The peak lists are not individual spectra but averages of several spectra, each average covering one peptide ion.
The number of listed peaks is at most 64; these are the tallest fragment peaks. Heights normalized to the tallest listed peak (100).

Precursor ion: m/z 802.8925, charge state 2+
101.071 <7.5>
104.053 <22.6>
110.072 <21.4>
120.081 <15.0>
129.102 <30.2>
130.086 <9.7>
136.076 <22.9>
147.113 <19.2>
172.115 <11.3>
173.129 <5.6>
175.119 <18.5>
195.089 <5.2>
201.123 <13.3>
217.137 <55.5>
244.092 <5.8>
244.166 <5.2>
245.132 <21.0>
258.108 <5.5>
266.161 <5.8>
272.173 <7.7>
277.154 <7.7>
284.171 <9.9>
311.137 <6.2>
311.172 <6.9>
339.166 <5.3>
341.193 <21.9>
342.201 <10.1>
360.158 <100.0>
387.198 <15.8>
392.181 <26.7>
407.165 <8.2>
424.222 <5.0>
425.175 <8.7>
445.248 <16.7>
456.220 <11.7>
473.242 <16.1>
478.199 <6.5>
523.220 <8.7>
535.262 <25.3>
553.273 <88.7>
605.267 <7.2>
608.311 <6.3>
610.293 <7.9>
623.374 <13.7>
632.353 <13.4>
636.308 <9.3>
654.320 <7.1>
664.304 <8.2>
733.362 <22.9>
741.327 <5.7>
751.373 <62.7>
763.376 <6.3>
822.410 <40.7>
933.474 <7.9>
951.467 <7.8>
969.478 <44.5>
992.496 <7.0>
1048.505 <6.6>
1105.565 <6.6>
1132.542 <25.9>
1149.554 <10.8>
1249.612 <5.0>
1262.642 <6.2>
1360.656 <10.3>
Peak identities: {"360.158": "b3", "553.273": "y5", "751.373": "y7", "217.137": "a2", "969.478": "y9", "822.410": "y8", "129.102": "y1-H2O", "392.181": "int DLY", "1132.542": "y10", "136.076": "imm(Y)", "733.362": "y7-H2O", "104.053": "imm(M)", "341.193": "y3", "110.072": "imm(H)", "245.132": "b2", "147.113": "y1", "445.248": "a4", "473.242": "b4", "120.081": "imm(F)", "456.220": "y4", "1149.554": "b10", "1360.656": "y12", "342.201": "int IDL", "284.171": "y2", "130.086": "y1-NH3", "636.308": "b5", "407.165": "int PN(deam)GH", "951.467": "b8", "277.154": "int LY", "605.267": "int PTPN(deam)GH", "654.320": "y6", "608.311": "a5", "311.137": "int YF", "266.161": "y2-H2O", "195.089": "int GH", "424.222": "int LYF"}
Putative IDs:
- MIDLYFAPTPN(deam)GHK, probability 99%
Formula: C74H109N17O21S; Calculated mass: 1603.7705 Da; Intensity explained: 76%; Backbone bonds with an ion: 12 of 13

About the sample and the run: Organism of origin: Escherichia coli. Note that fragmentation was by HCD.